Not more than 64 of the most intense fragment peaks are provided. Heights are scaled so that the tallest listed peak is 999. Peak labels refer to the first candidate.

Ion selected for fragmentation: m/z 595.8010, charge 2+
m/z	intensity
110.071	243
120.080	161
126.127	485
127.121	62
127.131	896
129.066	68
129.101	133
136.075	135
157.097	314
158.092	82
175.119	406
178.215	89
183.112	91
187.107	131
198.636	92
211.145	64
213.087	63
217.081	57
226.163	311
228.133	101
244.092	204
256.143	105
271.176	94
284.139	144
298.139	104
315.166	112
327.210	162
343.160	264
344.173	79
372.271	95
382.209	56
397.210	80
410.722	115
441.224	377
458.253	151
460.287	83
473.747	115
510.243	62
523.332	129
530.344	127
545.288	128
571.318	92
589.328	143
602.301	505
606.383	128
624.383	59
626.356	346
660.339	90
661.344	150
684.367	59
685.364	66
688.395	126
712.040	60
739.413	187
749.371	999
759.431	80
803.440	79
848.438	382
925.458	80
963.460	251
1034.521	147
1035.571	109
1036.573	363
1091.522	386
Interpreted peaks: y1 +R (175.119), y3 +PW (458.253), y5 +GS (602.301), y6 +F (749.371), y7 +V (848.438), y8 +D (963.460), y10 +GA (1091.522), b2 +VG (157.097), b3 +A (228.133), b4 +D (343.160), y1-NH3 (158.092), y2-NH3 (344.173), y3-NH3 (441.224), a2 (129.101), a4 (315.166), int(GA) (129.066), int(GAD) (244.092), int(PW-CO) (256.143), int(PW) (284.139), imm. F (120.080)
First choice: VGADVFGSPWR
Probability: 99%
Other candidates: -
Mods: none
Monoisotopic mass: 1189.5880 Da
Mass error: -0.5 ppm
Intensity explained: 45%
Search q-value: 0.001
Taxon: Actinosynnema pretiosum
Observed mass: 1189.587 Da

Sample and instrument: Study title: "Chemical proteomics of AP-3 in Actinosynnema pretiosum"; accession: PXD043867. Organism: Actinosynnema pretiosum. The study asks which proteins of the ansamitocin P-3 (AP-3) producer Actinosynnema pretiosum bind its own product. Cell lysates were photo-crosslinked with an AP-3-derived diazirine-alkyne probe (QG-YNE) or a control probe lacking AP-3 (dead-YNE), enriched on streptavidin, and compared by TMT 2-plex in three assays with different UV exposure times. Experimental condition: strain: ATCC 31280; material: mycelium cell lysate; genotype: wild type; extract: photoaffinity probe pull-down, streptavidin enrichment; tmt mix: dead-YNE control probe (126) and QG-YNE AP-3 probe (127). Digestion was done with trypsin. Fragmentation was carried out by HCD, with Orbitrap Fusion Lumos as the instrument.